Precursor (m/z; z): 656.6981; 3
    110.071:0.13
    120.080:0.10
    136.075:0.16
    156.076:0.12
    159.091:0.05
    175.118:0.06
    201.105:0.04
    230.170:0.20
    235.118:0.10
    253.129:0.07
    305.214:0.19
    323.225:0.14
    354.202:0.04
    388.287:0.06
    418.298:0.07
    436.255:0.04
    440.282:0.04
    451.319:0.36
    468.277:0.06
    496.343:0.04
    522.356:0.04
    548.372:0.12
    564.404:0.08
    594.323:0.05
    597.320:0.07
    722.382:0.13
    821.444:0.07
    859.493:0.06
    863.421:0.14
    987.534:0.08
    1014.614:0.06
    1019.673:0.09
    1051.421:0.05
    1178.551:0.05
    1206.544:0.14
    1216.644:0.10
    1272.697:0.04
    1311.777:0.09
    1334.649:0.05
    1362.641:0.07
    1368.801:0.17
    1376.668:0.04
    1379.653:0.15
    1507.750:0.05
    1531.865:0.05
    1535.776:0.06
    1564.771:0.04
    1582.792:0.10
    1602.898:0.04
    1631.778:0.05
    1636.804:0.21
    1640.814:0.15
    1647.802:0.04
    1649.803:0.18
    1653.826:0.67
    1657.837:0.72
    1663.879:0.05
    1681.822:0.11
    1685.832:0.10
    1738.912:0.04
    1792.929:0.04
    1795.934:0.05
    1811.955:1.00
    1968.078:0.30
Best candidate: [TMTpro]-YEVEETEVVIK[TMTpro] and a sodium ion in place of a proton (+21.982 Da), position not fixed by the fragments 40%; anything else 60%
Peak identities:
m/z 451.319: y(1) +K[TMTpro]
m/z 564.404: y(2) +I
m/z 1014.614: y(6)
m/z 1272.697: y(8) +EE
m/z 468.277: b(1) +[TMTpro]-Y
m/z 597.320: b(2) +E
m/z 1206.544: b(7)
m/z 440.282: a(1)
m/z 1178.551: a(7)
m/z 1968.078: p
m/z 136.075: imm Y
m/z 305.214: tag ion

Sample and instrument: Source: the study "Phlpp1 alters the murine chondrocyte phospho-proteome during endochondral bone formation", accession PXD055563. The biological source of the sample is Mus musculus. Conditions of this sample: material: chondrocytes; extract: total protein (unenriched); fraction: 05. Digestion of the proteins employed trypsin. Mass spectrometer: Orbitrap Fusion Lumos.